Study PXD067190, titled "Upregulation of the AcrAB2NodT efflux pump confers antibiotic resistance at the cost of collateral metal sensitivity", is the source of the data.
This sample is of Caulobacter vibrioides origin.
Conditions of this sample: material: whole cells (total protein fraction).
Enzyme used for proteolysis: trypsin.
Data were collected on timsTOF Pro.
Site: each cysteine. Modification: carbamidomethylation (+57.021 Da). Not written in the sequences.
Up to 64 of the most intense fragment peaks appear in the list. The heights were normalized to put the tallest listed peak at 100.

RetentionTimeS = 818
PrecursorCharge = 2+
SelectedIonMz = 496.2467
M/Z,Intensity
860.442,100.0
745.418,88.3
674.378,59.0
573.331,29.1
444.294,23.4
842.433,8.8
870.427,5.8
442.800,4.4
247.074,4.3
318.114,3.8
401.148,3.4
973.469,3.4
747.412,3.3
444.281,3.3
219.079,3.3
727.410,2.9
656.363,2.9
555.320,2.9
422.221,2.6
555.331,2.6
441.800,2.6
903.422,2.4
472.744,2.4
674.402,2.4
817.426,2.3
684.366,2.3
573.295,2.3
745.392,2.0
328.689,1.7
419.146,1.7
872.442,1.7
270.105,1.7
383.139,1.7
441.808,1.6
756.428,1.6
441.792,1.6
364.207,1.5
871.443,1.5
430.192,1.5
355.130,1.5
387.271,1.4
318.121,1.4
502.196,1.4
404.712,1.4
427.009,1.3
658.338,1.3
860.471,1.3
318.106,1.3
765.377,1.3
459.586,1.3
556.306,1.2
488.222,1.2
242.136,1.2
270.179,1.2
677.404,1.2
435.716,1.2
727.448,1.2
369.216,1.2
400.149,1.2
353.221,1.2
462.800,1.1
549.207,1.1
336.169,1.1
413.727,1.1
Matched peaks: y3 +LVR 387.27; y4 +G 444.29; y5 +E 573.33; y6 +T 674.38; y7 +A 745.42; y8 +D 860.44; b2 +MD 247.07; b3 +A 318.11; y5-H2O 555.32; y5-NH3 556.31; y6-H2O 656.36; y6-H2O^2 328.69; y7-H2O 727.41; y7-H2O^2 364.21; y8-H2O 842.43; y8-NH3^2 422.22; b4-H2O 401.15; a2 219.08; int(GLV) 270.18
Possible peptides:
1. MDATEGLVR (high)
Modified residues: none
Calculated mass: 990.4804 Da
Bond coverage: 6 of 8
Protein match: ATP synthase subunit beta (atpD, Q9A2V9)
Position in protein: 119-127
Taxon: Caulobacter vibrioides
Specificity: one end was not made by the enzyme